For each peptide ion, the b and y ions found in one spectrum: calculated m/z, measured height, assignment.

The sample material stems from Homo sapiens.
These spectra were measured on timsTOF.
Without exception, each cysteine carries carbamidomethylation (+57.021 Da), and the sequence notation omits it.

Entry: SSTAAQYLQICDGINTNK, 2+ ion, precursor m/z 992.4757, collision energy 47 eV
261.156 888 y2
418.193 925 b5
476.246 789 y4
546.252 888 b6
646.352 654 y6
709.315 604 b7
761.379 789 y7
822.399 518 b8
921.409 913 y8
950.458 814 b9
1034.494 900 y9
1063.542 999 b10
1162.552 555 y10
1275.636 617 y11

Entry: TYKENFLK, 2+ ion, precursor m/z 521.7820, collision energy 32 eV
260.197 246 y2
407.265 337 y3
521.308 351 y4
636.299 271 b5
650.351 485 y5
778.446 999 y6
783.367 76 b6
896.451 322 b7
941.509 217 y7

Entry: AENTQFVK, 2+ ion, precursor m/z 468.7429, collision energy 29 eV
315.130 553 b3
393.250 853 y3
416.178 340 b4
521.308 500 y4
622.356 999 y5
736.399 566 y6
865.441 633 y7

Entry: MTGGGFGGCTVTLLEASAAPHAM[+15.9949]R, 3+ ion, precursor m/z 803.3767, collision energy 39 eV
530.250 99 y4
608.250 702 b7
627.303 779 y5
665.271 768 b8
692.356 560 y13^2+
698.340 648 y6
769.377 450 y7
792.414 527 y15^2+
825.302 538 b9
856.409 329 y8
926.349 99 b10
927.447 121 y9
929.451 428 y18^2+
1056.489 999 y10
1060.007 538 y21^2+
1088.517 670 y22^2+
1126.466 362 b12
1239.550 230 b13

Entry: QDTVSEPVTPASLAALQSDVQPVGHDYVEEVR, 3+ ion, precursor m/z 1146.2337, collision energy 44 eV
274.187 314 y2
345.140 273 b3
444.209 511 b4
531.241 511 b5
532.273 267 y4
650.320 999 y11^2+
660.284 639 b6
763.884 517 y13^2+
856.405 273 b8
864.913 401 y15^2+
909.431 302 y7
928.942 424 y16^2+
957.452 122 b9
1056.521 349 y19^2+
1103.512 256 y9
1212.574 128 b12
1240.624 279 y23^2+
1291.148 476 y24^2+
1299.633 197 y11
1389.209 581 y26^2+
1453.730 500 y27^2+

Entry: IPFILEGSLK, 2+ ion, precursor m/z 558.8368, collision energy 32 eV
358.213 782 b3
646.377 643 y6
759.461 328 y7
857.477 999 b8
906.529 321 y8
1003.582 259 y9